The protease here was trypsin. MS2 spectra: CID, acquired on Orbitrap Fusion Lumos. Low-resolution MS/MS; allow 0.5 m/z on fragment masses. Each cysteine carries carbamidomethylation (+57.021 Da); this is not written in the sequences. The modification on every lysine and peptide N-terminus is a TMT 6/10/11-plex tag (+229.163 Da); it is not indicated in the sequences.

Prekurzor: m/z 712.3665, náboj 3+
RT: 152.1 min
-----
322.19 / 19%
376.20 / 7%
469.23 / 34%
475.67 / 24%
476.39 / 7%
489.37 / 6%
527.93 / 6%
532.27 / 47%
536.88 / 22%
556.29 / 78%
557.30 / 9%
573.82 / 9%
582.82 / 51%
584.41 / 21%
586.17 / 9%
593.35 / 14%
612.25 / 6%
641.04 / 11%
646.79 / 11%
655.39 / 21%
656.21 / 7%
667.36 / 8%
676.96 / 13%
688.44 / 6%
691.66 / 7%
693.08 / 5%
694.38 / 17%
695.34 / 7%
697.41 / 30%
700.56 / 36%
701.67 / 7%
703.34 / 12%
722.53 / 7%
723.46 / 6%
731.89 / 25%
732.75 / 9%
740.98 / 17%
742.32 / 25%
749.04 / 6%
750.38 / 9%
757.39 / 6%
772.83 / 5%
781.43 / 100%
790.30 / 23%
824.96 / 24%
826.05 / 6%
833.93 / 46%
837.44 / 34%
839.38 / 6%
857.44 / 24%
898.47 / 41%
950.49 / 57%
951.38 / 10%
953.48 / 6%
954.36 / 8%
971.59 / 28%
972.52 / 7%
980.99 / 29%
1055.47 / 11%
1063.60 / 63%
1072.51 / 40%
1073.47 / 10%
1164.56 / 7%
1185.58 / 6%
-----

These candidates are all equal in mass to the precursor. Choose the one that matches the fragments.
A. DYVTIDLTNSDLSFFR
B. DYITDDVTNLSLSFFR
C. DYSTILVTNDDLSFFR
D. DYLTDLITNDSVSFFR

Pick D, DYLTDLITNDSVSFFR.

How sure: 0.99
Fragment annotation:
322.19 → y2
469.23 → y3
556.29 → y4
655.39 → y5
742.32 → y6
857.44 → y7
971.59 → y8
1072.51 → y9
536.88 → y9++
1185.58 → y10
722.53 → b4
837.44 → b5
950.49 → b6
1063.60 → b7
532.27 → b7++
1164.56 → b8
582.82 → b8++
697.41 → b10++
740.98 → b11++
790.30 → b12++
833.93 → b13++
980.99 → b15++
839.38 → y7-H2O
953.48 → y8-H2O
1055.47 → y9-NH3
527.93 → y9-H2O++
584.41 → y10-H2O++
641.04 → y11-H2O++
749.04 → y13-H2O++
573.82 → b8-H2O++
688.44 → b10-H2O++
731.89 → b11-H2O++
781.43 → b12-H2O++
824.96 → b13-H2O++
898.47 → b14-H2O++
694.38 → a4
593.35 → a3 or y10++
557.30 → y4 13C
656.21 → y5 13C
951.38 → b6 13C
972.52 → y8 13C
1073.47 → y9 13C